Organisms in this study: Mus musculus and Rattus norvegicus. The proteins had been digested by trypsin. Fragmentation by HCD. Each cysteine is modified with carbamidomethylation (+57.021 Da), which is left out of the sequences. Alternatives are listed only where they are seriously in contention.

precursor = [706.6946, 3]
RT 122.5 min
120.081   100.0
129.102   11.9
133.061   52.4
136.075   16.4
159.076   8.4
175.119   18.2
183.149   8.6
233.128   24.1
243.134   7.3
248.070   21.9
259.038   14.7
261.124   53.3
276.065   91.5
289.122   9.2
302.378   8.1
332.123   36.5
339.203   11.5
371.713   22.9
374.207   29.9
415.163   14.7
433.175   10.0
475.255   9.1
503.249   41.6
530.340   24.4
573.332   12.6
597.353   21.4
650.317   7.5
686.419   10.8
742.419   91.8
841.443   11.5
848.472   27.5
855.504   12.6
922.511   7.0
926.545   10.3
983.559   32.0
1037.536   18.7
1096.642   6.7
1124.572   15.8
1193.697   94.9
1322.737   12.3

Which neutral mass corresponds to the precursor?
The value is 2117.062 Da, the product of (m/z − 1.00728) and 3.

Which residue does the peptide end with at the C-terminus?
R = arginine.

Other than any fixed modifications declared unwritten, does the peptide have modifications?
Negative.

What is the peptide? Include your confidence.
DCFPYLEPLGAIPDVQKR, probability 0.99

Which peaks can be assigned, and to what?
120.081: immonium F, 136.075: immonium Y, 175.119: y1, 233.128: int. PY-CO, 243.134: int. LE, 248.070: a2, 261.124: int. PY, 276.065: b2, 339.203: int. PLGA, 371.713: y6^2, 374.207: int. PYL, 503.249: int. PYLE, 530.340: y4, 597.353: y11^2, 742.419: y6, 848.472: y15^2, 855.504: y7, 926.545: y8, 983.559: y9, 1096.642: y10, 1193.697: y11, 1322.737: y12